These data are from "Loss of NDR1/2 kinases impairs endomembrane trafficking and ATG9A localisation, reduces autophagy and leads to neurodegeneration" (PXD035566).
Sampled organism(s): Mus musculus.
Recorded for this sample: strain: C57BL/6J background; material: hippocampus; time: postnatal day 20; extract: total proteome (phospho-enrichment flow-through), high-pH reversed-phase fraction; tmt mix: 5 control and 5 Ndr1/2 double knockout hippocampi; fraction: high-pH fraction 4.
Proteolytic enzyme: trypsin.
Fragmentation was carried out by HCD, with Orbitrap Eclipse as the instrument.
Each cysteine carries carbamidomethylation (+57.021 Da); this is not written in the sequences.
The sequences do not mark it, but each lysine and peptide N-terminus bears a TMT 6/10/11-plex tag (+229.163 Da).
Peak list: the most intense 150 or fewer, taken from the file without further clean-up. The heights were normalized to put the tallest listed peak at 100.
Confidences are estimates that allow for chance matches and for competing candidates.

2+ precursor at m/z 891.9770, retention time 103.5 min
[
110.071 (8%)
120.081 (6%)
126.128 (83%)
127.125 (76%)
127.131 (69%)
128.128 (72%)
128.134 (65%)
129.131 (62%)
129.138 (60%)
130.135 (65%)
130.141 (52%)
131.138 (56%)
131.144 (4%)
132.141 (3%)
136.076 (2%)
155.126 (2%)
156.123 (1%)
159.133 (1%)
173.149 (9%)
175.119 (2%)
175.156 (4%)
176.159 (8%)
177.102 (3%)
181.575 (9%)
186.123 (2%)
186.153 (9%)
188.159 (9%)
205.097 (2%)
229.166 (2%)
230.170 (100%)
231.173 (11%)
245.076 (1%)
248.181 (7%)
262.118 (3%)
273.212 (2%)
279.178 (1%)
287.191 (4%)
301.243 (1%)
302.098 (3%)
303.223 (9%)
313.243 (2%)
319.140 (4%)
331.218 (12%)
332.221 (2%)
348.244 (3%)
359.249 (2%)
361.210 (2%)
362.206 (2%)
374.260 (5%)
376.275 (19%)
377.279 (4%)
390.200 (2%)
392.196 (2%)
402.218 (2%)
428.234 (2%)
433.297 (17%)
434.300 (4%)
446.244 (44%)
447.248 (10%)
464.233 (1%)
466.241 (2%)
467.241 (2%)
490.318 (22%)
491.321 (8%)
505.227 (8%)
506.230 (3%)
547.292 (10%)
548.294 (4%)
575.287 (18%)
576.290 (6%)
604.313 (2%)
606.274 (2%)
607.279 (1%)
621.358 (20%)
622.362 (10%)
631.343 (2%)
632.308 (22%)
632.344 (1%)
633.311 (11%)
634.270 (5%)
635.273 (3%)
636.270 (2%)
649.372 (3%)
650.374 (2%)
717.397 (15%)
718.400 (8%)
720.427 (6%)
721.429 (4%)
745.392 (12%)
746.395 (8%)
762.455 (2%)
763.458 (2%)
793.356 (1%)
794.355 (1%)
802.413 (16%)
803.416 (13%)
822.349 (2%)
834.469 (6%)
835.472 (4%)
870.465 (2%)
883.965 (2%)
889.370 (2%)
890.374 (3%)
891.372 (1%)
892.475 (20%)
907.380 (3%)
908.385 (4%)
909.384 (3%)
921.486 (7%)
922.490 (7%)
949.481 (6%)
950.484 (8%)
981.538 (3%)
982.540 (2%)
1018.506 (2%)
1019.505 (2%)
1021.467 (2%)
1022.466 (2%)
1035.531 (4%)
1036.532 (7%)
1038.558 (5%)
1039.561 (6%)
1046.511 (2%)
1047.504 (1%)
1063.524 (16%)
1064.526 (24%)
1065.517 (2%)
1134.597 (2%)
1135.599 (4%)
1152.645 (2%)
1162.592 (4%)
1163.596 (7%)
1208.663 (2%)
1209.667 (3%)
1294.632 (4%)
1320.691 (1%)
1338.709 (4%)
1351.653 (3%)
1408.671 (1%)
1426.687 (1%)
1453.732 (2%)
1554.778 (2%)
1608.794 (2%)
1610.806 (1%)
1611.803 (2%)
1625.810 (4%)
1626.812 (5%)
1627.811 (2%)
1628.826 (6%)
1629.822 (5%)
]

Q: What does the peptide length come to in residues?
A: Length: 13 residues.

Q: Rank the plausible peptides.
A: TDEGLGFNVMGGK
ID confidence: 0.99

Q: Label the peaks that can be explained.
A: 376.28 y1 +K, 433.30 y2 +G, 490.32 y3 +G, 621.36 y4 +M, 720.43 y5 +V, 834.47 y6 +N, 981.54 y7 +F, 1038.56 y8 +G, 1208.66 y10 +GL, 331.22 b1 +T, 446.24 b2 +D, 575.29 b3 +E, 632.31 b4 +G, 745.39 b5 +L, 802.41 b6 +G, 949.48 b7 +F, 1063.52 b8 +N, 1162.59 b9 +V, 359.25 y1-NH3, 1320.69 y11-NH3, 428.23 b2-H2O, 303.22 a1, 547.29 a3, 604.31 a4, 717.40 a5, 921.49 a7, 1035.53 a8, 1134.60 a9, 177.10 internal-GF-CO, 205.10 internal-GF, 245.08 internal-DE, 262.12 internal-FN, 302.10 internal-DEG, 319.14 internal-GFN, 120.08 imm(F), 230.17 cleaved tag, 126.13 reporter, 127.13 reporter, 127.13 reporter, 128.13 reporter, 128.13 reporter, 129.13 reporter, 129.14 reporter, 130.14 reporter, 130.14 reporter, 131.14 reporter, 131.14 reporter, 132.14 reporter+i, 231.17 cleaved tag+i, 332.22 b1+i, 377.28 y1+i, 434.30 y2+i, 447.25 b2+i, 491.32 y3+i, 548.29 a3+i, 576.29 b3+i, 622.36 y4+i, 633.31 b4+i, 718.40 a5+i, 721.43 y5+i, 746.40 b5+i, 803.42 b6+i, 835.47 y6+i, 922.49 a7+i, 982.54 y7+i, 1039.56 y8+i
Apparently also in the isolation window: CDEWSIISEGK (2+, m/z 891.46): 505.23 b2, 634.27 b3, 649.37 y4, 762.46 y5, 907.38 b5